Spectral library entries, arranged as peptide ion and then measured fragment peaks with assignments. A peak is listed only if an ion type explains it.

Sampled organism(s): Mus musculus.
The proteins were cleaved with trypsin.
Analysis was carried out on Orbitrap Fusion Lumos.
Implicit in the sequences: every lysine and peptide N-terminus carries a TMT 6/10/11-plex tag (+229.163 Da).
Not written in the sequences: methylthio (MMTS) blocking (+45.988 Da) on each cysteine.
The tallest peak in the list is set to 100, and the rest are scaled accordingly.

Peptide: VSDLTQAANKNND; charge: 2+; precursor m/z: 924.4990
{230.170, 94} intact tag
{301.244, 33} a1
{329.239, 43} b1
{416.271, 14} b2
{513.288, 4} b3-H2O
{531.298, 100} b3
{644.382, 27} b4
{702.364, 4} y4-NH3
{717.435, 5} a5
{719.389, 21} y4
{727.420, 5} b5-H2O
{743.936, 25} b10++
{745.430, 25} b5
{800.957, 19} b11++
{816.405, 9} y5-NH3
{833.432, 29} y5
{845.492, 7} a6
{855.478, 7} b6-H2O
{857.978, 27} b12++
{873.488, 33} b6
{887.443, 7} y6-NH3
{904.469, 31} y6
{915.492, 26} precursor-H2O++
{915.984, 88} precursor-NH3++
{944.525, 33} b7
{958.479, 6} y7-NH3
{975.505, 28} y7
{1015.562, 22} b8
{1086.537, 12} y8-NH3
{1103.564, 15} y8
{1129.605, 10} b9
{1187.585, 5} y9-NH3
{1204.611, 18} y9
{1300.671, 6} y10-NH3
{1317.696, 26} y10
{1432.719, 5} y11
{1502.730, 6} y12-NH3
{1519.754, 20} y12
How sure: 0.99

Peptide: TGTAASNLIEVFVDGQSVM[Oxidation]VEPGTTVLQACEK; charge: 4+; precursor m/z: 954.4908
{120.081, 14} imm. F
{155.081, 6} int. PG
{201.123, 7} int. TV
{219.116, 6} int. VM[Oxidation]-CO
{219.149, 12} int. VF-CO
{229.118, 6} int. EV
{230.170, 28} intact tag
{238.119, 9} int. PGT-H2O
{242.150, 10} int. LQ
{243.134, 13} int. IE
{247.111, 15} int. VM[Oxidation]
{247.144, 10} int. VF
{256.129, 10} int. PGT
{334.144, 12} int. SVM[Oxidation]
{357.177, 7} int. PGTT
{362.171, 8} int. FVD
{376.154, 13} int. M[Oxidation]VE
{376.276, 49} y1
{418.205, 7} y5-H2O++
{428.251, 8} int. SNLI
{456.246, 9} int. PGTTV
{489.288, 6} b3
{505.319, 30} y2
{560.325, 23} b4
{569.330, 6} int. PGTTVL
{631.362, 31} b5
{654.316, 79} y3
{700.383, 10} b6-H2O
{711.372, 12} y11++
{718.395, 20} b6
{725.353, 80} y4
{814.425, 7} b7-H2O
{832.437, 100} b7
{835.400, 8} y5-H2O
{836.387, 16} y5-NH3
{853.412, 51} y5
{917.527, 9} a8
{945.521, 100} b8
{966.496, 57} y6
{1058.605, 39} b9
{1065.564, 13} y7
{1166.612, 8} y8
{1187.648, 46} b10
{1286.717, 29} b11
{1421.734, 30} y11
{1433.786, 10} b12
How sure: 0.99